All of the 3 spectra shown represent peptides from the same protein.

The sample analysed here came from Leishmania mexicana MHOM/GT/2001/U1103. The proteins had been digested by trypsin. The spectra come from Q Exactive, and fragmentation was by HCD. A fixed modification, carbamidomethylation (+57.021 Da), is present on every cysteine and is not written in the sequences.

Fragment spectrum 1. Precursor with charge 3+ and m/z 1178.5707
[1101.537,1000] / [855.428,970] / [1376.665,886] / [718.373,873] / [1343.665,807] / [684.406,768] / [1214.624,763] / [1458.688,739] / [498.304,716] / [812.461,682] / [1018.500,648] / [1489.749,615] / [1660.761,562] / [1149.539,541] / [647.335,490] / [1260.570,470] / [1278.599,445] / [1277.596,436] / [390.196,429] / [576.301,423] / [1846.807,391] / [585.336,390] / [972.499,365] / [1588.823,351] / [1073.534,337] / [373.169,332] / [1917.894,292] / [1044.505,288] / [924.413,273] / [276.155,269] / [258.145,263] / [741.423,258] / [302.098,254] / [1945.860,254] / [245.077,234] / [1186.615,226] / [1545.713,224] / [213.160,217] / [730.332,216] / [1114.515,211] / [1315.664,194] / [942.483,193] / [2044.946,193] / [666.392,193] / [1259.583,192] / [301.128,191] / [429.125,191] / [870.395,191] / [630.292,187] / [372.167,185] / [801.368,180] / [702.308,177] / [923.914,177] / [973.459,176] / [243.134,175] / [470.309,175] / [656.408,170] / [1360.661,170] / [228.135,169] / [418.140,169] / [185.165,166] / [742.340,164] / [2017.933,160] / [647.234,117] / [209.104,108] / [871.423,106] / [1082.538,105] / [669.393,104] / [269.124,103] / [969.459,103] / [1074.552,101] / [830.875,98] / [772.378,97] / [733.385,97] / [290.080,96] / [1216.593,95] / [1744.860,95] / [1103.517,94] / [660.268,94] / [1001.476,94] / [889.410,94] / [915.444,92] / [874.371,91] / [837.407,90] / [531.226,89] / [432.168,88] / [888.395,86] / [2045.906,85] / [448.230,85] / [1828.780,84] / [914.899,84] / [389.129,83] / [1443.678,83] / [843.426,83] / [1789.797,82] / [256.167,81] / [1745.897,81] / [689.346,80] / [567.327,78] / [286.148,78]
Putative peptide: ERLVSVGACELEDSDEGVVIVQMYHAASVNEK (confidence 99%)
Fragment matches: 185.165 int. LV-CO; 209.104 int. HA; 213.160 int. LV; 228.135 int. VQ; 243.134 int. EL; 245.077 int. ED; 256.167 int. GVV; 258.145 y2-H2O; 269.124 b2-NH3; 276.155 y2; 286.148 b2; 290.080 int. CE; 301.128 int. YH; 302.098 int. DEG; 372.167 int. YHA; 373.169 y3-NH3; 389.129 int. SDEG; 390.196 y3; 418.140 int. GACE; 432.168 int. MYH; 470.309 a4; 498.304 b4; 567.327 b5-H2O; 576.301 y5; 585.336 b5; 630.292 y11-H2O 2+; 647.335 y6; 656.408 a6; 666.392 b6-H2O; 684.406 b6; 718.373 y7; 741.423 b7; 812.461 b8; 830.875 b15 2+; 837.407 y8-H2O; 855.428 y8; 914.899 b17-H2O 2+; 923.914 b17 2+; 924.413 b17 2+ isotope; 972.499 b9; 973.459 b18 2+; 1001.476 y9-NH3; 1018.500 y9; 1101.537 b10; 1149.539 y10; 1214.624 b11; 1259.583 y11-H2O; 1260.570 y11-NH3; 1277.596 y11; 1278.599 y11 isotope; 1315.664 a12; 1343.665 b12; 1376.665 y12; 1458.688 b13; 1489.749 y13; 1545.713 b14; 1588.823 y14; 1660.761 b15; 1789.797 b16; 1828.780 b17-H2O; 1846.807 b17; 1917.894 a18; 1945.860 b18; 2044.946 b19

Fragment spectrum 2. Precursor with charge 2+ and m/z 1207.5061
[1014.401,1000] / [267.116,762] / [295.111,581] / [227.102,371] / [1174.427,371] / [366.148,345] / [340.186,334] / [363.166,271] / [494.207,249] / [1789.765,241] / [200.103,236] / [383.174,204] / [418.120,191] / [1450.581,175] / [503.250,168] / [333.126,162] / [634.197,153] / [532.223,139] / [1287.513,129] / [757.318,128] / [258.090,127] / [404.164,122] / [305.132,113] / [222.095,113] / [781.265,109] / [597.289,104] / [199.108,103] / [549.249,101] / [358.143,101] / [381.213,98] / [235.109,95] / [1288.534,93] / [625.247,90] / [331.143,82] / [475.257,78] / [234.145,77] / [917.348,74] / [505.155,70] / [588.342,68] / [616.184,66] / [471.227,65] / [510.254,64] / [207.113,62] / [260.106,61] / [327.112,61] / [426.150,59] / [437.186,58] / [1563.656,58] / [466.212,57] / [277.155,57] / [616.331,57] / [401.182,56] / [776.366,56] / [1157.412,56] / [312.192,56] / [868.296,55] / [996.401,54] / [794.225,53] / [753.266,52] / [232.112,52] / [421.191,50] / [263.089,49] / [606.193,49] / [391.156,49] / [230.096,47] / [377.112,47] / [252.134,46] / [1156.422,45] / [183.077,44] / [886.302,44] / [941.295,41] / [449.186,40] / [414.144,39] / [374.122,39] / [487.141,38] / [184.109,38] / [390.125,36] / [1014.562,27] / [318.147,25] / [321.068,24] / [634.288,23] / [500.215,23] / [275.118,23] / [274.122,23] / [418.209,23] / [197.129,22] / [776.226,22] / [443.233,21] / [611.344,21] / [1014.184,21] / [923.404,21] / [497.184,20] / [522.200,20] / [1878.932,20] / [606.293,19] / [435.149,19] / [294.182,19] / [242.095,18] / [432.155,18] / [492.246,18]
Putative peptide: MYAQMPEIYLCPCCSEFSK (confidence 99%)
Fragment matches: 199.108 int. PE-CO; 200.103 int. AQ; 207.113 int. YA-CO; 227.102 int. PE; 230.096 int. CP-CO; 232.112 int. QM-CO; 234.145 y2; 235.109 int. YA; 258.090 int. CP; 260.106 int. QM; 267.116 a2; 274.122 int. LC; 277.155 int. IY; 295.111 b2; 321.068 int. CC; 331.143 int. AQM; 340.186 int. PEI; 358.143 int. MPE; 363.166 int. YAQ; 366.148 b3; 377.112 int. CSE; 381.213 y3; 418.120 int. CPC; 437.186 int. YLC; 466.212 a4; 471.227 int. MPEI; 492.246 y4-H2O; 494.207 b4; 503.250 int. PEIY; 505.155 int. PCCS; 510.254 y4; 597.289 y5; 616.331 int. PEIYL; 625.247 b5; 634.197 int. PCCSE; 757.318 y6; 776.366 int. PEIYLC; 781.265 int. PCCSEF; 917.348 y7; 1014.401 y8; 1156.422 y9-H2O; 1157.412 y9-NH3; 1174.427 y9; 1287.513 y10; 1450.581 y11; 1563.656 y12; 1789.765 y14

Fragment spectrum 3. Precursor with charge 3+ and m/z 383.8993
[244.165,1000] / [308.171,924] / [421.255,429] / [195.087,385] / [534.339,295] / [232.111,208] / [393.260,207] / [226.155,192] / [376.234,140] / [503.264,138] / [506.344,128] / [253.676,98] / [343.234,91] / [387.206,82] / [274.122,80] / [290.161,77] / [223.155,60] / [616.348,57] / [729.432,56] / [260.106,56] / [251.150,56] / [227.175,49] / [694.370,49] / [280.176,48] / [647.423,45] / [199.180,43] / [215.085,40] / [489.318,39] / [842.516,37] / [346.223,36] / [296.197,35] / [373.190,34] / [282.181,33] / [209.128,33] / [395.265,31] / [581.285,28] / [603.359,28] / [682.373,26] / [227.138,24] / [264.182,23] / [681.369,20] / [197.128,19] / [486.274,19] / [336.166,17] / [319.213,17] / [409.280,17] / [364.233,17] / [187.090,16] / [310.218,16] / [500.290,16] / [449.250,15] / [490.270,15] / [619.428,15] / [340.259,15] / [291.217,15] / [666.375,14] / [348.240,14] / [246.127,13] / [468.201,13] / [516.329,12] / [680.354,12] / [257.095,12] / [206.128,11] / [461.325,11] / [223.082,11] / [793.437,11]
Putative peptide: LGHILICVPK (confidence 99%)
Fragment matches: 195.087 int. GH; 197.128 int. VP; 199.180 int. IL-CO; 223.155 int. HI-CO; 226.155 y2-H2O; 227.138 y2-NH3; 227.175 int. IL; 232.111 int. CV-CO; 244.165 y2; 246.127 int. IC-CO; 251.150 int. HI; 260.106 int. CV; 274.122 int. IC; 280.176 a3; 290.161 b3-H2O; 308.171 b3; 340.259 int. ILI; 343.234 y3; 364.233 int. HIL; 373.190 int. ICV; 387.206 int. LIC; 393.260 a4; 421.255 b4; 486.274 int. LICV; 500.290 int. ILIC; 503.264 y4; 506.344 a5; 516.329 b5-H2O; 534.339 b5; 616.348 y5; 619.428 a6; 647.423 b6; 729.432 y6; 842.516 y7

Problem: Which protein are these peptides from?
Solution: C2 domain-containing protein (LMXM_14_1440, E9APZ2).

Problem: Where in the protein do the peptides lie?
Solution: MYAQMPEIYLCPCCSEFSK (1-19), LGHILICVPK (328-337), ERLVSVGACELEDSDEGVVIVQMYHAASVNEK (485-516).

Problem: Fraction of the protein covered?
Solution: The peptides cover 61 of the 966 residues, i.e. 6%.